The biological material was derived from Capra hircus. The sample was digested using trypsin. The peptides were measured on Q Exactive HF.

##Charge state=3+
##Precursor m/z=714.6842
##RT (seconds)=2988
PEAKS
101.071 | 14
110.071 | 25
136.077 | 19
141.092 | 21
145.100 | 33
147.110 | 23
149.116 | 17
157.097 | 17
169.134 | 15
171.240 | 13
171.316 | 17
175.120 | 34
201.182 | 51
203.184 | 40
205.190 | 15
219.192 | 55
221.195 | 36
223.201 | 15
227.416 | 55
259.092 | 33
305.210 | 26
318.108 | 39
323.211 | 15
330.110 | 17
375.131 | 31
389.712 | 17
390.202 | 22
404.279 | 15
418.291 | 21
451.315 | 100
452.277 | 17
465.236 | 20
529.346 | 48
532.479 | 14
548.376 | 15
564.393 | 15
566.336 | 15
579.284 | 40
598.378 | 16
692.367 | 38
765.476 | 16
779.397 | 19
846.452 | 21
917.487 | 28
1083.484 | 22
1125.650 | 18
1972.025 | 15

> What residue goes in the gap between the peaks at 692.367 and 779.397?
A difference of 87.030 is observed; it matches serine (S), residue mass 87.032.

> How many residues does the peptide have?
19 amino acid residues.

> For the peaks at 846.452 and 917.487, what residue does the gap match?
Difference 71.035, in line with alanine (A) (residue mass 71.037).

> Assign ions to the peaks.
175.12 [y1]; 529.35 [y5]; 846.45 [y8]; 917.49 [y9]; 465.24 [b1]; 579.28 [b3]; 692.37 [b4]; 779.40 [b5]; 1083.48 [b8]; 305.21 [tag ion]

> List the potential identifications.
1. [+304.2054]-C[+57.0215]GGLSC[+57.0215]SGAAAMADLALGR - 0.99

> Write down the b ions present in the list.
b1, b3, b4, b5 and b8.